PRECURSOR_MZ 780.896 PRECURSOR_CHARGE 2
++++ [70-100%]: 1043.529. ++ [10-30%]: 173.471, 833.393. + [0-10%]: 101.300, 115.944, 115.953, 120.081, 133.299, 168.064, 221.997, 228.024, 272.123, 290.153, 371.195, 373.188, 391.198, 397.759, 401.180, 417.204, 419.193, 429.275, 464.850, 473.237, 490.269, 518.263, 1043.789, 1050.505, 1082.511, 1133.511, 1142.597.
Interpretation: EAAFVPIPGC[Carbamidomethyl]TTAAR
Assignment confidence: high
Alternative assignments: none in contention
Modified residues: carbamidomethylation on C10; Calculated monoisotopic mass: 1559.7766 Da; Share of listed intensity explained: 77%; Protein's organism: Schizosaccharomyces japonicus; Order not shown by the fragments: E1-A3, P6-I7, P8-R15
Peak assignments:
F immonium 120.081
b3 272.123
a4 391.198
b4-H2O 401.180
y8^2 417.204
b4 419.193
a5 490.269
b5 518.263
y8 833.393
y10 1043.529
y11 1142.597

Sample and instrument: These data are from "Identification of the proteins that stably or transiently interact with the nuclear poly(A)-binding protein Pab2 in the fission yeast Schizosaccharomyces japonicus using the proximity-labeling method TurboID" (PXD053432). The material is from Schizosaccharomyces japonicus. Conditions of this sample: material: vegetative cells; genotype: parental strain (untagged); treatment: no bait (parental control); extract: streptavidin enrichment of biotinylated proteins. Proteins were subjected to digestion with trypsin. Precursors were fragmented using HCD; instrument: Orbitrap Fusion.